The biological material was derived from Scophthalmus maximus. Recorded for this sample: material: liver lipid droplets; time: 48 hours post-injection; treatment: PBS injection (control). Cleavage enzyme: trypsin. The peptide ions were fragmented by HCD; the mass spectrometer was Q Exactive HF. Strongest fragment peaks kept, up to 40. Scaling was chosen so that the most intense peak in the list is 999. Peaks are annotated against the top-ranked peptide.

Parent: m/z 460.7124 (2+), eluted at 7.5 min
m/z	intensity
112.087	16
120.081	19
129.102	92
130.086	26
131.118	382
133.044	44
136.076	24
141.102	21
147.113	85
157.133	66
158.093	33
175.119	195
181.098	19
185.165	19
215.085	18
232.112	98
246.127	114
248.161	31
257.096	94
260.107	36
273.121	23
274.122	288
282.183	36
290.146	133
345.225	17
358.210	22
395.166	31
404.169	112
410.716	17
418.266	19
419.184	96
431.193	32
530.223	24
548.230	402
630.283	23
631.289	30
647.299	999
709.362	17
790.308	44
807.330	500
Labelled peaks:
175.119	y1 +R
290.146	y2 +D
419.184	y3 +E
548.230	y4 +E
647.299	y5 +V
807.330	y6 +C[Carbamidomethyl]
404.169	y6^2
274.122	b2 +LC[Carbamidomethyl]
158.093	y1-17
273.121	y2-17
530.223	y4-18
790.308	y6-17
395.166	y6-18^2
246.127	a2
232.112	int(C[Carbamidomethyl]V-28)
260.107	int(C[Carbamidomethyl]V)
112.087	immonium R-17
133.044	immonium C(cam)
Putative IDs:
1. LC[Carbamidomethyl]VEEDR (near certain, 99%)
Error: +3.6 ppm; Neutral mass: 919.410 Da; Residues the ladder does not order: none